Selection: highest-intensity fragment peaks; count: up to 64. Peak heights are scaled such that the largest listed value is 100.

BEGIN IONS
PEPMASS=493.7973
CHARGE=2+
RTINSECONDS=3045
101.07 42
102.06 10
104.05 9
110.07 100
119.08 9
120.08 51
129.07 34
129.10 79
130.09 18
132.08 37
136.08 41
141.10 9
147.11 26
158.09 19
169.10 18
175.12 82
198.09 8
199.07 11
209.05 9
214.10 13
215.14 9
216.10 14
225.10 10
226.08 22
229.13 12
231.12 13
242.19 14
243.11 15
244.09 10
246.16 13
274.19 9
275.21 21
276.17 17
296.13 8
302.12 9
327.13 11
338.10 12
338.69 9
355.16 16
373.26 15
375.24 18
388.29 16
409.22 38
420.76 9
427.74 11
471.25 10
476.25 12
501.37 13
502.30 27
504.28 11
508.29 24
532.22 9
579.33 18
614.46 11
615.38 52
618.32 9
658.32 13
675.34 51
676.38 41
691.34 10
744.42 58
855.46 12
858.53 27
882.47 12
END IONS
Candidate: GAS[+27.9949]EIILKK
Conf.: toss-up, 45%
Other contenders: GAS[+27.9949]EILLKK (toss-up, 45%)
Mass alone cannot separate the I and L versions.
Measured neutral mass: 985.580 Da
Ion assignments, assuming the first:
147.11 → y1
275.21 → y2
388.29 → y3
501.37 → y4
614.46 → y5
858.53 → y7
129.07 → b2
244.09 → b3
129.10 → y1-H2O
130.09 → y1-NH3
420.76 → y7-H2O^2
226.08 → b3-H2O
101.07 → a2
216.10 → a3
102.06 → Imm-E

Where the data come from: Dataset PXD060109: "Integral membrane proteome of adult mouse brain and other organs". Sample origin: Mus musculus. Conditions of this sample: genotype: wild type; material: forebrain; extract: integral membrane fraction (carbonate-extracted); time: adult. The protein sample was treated with trypsin for digestion.